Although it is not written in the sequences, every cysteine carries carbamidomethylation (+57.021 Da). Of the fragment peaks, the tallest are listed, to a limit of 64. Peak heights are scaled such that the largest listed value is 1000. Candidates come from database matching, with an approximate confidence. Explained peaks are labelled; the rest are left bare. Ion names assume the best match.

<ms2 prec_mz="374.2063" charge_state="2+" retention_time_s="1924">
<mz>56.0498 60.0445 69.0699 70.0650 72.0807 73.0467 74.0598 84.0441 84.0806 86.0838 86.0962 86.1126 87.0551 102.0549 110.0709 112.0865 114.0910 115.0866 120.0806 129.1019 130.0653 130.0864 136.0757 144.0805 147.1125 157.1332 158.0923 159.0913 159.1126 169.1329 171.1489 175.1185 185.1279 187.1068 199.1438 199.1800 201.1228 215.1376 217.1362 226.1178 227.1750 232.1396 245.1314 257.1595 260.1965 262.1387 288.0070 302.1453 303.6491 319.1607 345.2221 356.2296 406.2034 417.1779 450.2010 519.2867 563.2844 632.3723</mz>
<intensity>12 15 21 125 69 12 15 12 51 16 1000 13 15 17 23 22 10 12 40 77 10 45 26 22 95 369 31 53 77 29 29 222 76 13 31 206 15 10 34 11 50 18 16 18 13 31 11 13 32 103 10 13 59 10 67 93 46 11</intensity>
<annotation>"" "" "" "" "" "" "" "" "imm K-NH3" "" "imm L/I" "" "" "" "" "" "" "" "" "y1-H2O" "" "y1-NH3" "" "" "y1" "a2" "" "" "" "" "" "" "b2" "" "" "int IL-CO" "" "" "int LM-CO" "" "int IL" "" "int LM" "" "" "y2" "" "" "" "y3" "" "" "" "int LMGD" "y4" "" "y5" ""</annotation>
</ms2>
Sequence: AILMGDK
How sure: 98%
Lower-ranked matches: none
Mods: none | Molecular formula: C32H58N8O10S | Mass error: -2.2 ppm | Explained intensity: 63% | Observed mass: 746.398 Da | Order not fixed by the main ion series: A1-I2

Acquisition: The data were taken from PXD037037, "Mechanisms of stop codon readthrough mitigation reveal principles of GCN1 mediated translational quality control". The study covers Caenorhabditis elegans and Homo sapiens. Digest: trypsin. Run on Q Exactive HF, fragmented with HCD.